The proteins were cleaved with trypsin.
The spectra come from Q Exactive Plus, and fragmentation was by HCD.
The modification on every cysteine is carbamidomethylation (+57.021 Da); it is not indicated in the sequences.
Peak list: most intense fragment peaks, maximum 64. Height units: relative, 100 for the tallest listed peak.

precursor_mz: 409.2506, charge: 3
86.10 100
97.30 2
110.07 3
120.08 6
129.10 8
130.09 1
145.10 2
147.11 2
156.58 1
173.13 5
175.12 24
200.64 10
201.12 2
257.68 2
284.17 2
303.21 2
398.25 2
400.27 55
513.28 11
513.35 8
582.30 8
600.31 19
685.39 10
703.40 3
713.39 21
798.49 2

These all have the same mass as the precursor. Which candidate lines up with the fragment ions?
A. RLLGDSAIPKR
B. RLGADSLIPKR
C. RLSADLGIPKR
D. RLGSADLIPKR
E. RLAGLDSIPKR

B, namely RLGADSLIPKR.

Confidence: 99%
Assignments: L/I immonium (86.10), int SL-CO (173.13), y1 (175.12), y3++ (200.64), int SL (201.12), y2 (303.21), b4 (398.25), y3 (400.27), b5 (513.28), y4 (513.35), b6-H2O (582.30), b6 (600.31), a7 (685.39), b7 (713.39)